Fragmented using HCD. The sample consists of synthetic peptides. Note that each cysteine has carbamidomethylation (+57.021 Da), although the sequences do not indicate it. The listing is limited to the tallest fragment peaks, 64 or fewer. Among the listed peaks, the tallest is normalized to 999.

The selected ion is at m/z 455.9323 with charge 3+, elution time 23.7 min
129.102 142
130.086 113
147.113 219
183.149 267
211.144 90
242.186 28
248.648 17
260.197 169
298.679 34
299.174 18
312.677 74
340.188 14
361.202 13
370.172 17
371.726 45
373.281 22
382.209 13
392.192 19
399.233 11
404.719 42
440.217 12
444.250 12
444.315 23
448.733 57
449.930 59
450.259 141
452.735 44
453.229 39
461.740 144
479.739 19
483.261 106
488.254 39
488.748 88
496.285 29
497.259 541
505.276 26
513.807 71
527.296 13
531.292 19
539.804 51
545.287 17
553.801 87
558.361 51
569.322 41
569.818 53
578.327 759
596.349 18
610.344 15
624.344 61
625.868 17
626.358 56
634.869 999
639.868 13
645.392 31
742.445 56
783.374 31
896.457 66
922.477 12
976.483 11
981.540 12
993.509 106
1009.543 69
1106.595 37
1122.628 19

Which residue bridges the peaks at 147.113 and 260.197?
Here the gap is 113.084, a match for leucine or isoleucine (L/I) with its residue mass of 113.084.

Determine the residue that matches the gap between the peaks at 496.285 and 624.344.
Gap: 128.059 | Match: glutamine (Q) | Residue mass: 128.059

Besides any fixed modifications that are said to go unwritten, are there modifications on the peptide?
The answer is no.

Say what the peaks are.
y1+ (147.113), y2+ (260.197), y3+ (373.281), y4+ (444.315), y5+ (558.361), y6+ (645.392), y7+ (742.445), y7++ (371.726), y9++ (513.807), y10++ (578.327), y11++ (634.869), b2+ (211.144), b3+ (340.188), b4+ (496.285), b4++ (248.648), b5+ (624.344), b5++ (312.677), b6++ (361.202), b7++ (404.719), b8+ (922.477), b8++ (461.740), b9+ (993.509), b9++ (497.259), b10+ (1106.595), b10++ (553.801), b11++ (610.344), y1-H2O+ (129.102), y1-NH3+ (130.086), y2-H2O+ (242.186), y10-H2O++ (569.322), y10-NH3++ (569.818), y11-H2O++ (625.868), y11-NH3++ (626.358), b8-H2O++ (452.735), b8-NH3++ (453.229), b9-NH3+ (976.483), b9-H2O++ (488.254), b9-NH3++ (488.748), b10-NH3++ (545.287), a2+ (183.149), a5+ (596.349), precursor-H2O+++ (449.930), precursor-NH3+++ (450.259), NAI internal (299.174), PSNA internal (370.172), LER internal (399.233), LERQ internal (527.296)

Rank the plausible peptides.
PLERQPSNAILK, very high, 99%

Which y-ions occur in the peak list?
y1, y2, y3, y4, y5, y6, y7, y9, y10 and y11.